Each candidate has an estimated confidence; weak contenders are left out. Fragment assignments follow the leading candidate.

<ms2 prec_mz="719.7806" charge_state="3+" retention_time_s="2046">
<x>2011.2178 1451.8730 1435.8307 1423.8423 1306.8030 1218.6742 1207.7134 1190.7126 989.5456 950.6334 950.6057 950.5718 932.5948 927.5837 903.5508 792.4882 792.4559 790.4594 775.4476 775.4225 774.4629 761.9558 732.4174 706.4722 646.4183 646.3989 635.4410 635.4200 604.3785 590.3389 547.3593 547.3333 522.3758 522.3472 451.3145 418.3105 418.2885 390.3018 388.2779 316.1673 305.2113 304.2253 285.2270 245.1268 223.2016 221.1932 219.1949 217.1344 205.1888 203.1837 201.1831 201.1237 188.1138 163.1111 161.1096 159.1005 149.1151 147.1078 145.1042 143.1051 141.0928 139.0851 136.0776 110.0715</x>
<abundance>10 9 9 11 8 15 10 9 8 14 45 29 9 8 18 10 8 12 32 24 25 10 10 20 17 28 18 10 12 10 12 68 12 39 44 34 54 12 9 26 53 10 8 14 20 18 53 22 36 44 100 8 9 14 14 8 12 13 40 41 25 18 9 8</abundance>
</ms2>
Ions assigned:
451.31,y1+
522.35,y2+
635.44,y3+
706.47,y4+
950.61,y6+
418.29,b1+
547.33,b2+
646.40,b3+
775.45,b4+
604.38,b5++
1451.87,b7+
761.96,b8++
1190.71,b5-NH3+
390.30,a1+
790.46,internal EVEK(itraq8)
305.21,intact tag
Putative peptide: (itraq8)-IEVEK(itraq8)PFAIAK(itraq8)
Confidence: 0.99
Molecular formula: C80[13C]21H169N22[15N]3O25; Monoisotopic mass: 2156.3337 Da; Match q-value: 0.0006; Protein match: Peptidyl-prolyl cis-trans isomerase (PPIB, G3XEW6); Species: Felis catus; Measured neutral mass: 2156.320 Da; Order not fixed by the main ion series: P6-F7

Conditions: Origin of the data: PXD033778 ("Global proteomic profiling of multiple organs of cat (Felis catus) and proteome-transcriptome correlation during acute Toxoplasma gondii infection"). Species sampled: Felis catus. Digestion protease: trypsin. Instrument used: TripleTOF 5600.